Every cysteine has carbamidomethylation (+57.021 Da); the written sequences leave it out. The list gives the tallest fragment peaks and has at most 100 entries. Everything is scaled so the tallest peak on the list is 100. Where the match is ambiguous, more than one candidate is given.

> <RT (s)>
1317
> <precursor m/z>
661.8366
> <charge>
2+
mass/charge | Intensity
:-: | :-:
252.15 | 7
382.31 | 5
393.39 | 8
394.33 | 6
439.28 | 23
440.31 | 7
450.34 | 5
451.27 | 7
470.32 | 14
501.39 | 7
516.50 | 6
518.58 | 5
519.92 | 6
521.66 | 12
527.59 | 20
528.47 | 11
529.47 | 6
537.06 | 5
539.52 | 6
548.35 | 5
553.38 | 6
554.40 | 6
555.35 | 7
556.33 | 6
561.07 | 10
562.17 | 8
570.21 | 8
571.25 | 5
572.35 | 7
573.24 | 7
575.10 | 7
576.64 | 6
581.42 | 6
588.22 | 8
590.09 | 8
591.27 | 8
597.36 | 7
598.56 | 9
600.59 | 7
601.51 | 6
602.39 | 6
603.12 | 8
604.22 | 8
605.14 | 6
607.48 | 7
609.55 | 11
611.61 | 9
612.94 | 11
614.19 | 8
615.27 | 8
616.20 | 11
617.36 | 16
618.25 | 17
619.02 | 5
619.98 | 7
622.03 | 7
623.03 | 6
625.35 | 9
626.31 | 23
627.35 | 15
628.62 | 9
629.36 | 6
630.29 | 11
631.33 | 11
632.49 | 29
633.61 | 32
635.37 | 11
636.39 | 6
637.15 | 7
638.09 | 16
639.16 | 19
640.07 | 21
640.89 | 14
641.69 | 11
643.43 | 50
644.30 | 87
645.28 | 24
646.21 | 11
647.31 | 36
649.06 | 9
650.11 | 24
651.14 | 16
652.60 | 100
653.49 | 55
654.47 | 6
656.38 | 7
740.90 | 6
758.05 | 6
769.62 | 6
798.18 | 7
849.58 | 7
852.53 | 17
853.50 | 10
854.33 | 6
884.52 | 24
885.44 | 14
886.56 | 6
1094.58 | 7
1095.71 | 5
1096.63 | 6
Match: ARLEGEIN[+0.9840]TYR - very strong, 98%
Mods: deamidation on N8
Theoretical neutral mass: 1321.6626 Da
Error: -3.0 ppm
Share of listed intensity explained: 16%
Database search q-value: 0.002
Precursor neutral mass: 1321.659 Da
Fragment annotation: 439.28: y(3) | 440.31: y(3) 13C | 470.32: b(4) | 554.40: y(4) | 652.60: prec-H2O++ | 656.38: b(6) | 769.62: b(7) | 884.52: b(8) | 885.44: b(8) 13C

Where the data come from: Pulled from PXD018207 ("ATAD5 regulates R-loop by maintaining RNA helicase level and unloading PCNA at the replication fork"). Sample: Homo sapiens. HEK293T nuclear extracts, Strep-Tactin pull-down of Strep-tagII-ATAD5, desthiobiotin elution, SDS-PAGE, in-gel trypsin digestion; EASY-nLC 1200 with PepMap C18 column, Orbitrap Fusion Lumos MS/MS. The digest was prepared with trypsin. Fragmentation was carried out by CID, with Orbitrap Fusion Lumos as the instrument. Fragment m/z values are accurate only to about 0.5.